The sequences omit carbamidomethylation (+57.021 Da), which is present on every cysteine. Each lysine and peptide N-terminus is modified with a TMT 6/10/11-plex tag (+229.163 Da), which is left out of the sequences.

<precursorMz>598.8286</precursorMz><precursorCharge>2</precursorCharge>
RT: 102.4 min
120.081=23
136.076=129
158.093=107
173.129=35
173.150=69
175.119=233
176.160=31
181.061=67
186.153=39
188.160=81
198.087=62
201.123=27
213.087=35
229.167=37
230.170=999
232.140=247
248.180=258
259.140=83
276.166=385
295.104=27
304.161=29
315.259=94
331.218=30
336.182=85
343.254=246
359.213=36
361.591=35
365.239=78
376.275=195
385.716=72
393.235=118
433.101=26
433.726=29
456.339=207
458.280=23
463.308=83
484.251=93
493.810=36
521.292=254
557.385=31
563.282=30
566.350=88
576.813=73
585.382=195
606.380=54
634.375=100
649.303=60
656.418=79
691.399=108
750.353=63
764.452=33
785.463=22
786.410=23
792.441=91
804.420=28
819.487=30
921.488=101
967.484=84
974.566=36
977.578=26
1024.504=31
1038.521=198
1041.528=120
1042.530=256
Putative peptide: YQIGTETR
Match probability: 99%
Molecular formula: C49[13C]4H86N13[15N]O17
Monoisotopic mass: 1195.6400 Da
Precursor mass error: +2.2 ppm
Matched intensity: 44%
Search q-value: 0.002
From protein: Prenylcysteine oxidase 1 (PCYOX1, Q9UHG3)
Position in protein: 297-304
Measured neutral mass: 1195.643 Da
Peptide ends: one end was not made by the enzyme
Stretches of unproven order: none
What each peak is: 175.12 -> y1; 276.17 -> y2; 563.28 -> y5; 804.42 -> y7; 393.24 -> b1; 521.29 -> b2; 634.38 -> b3; 691.40 -> b4; 792.44 -> b5; 921.49 -> b6; 158.09 -> y1-NH3; 259.14 -> y2-NH3; 786.41 -> y7-H2O; 365.24 -> a1; 606.38 -> a3; 764.45 -> a5; 136.08 -> imm. Y; 230.17 -> tag ion

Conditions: The sample was obtained from Homo sapiens. The sample: material: lung tissue; clinical group: never-smoker lung adenocarcinoma without EGFR or ALK alteration; extract: tryptic peptides, high-pH reversed-phase fraction, global proteome; fraction: 10. The digesting enzyme was trypsin. Acquisition details: instrument Q Exactive, fragmentation HCD.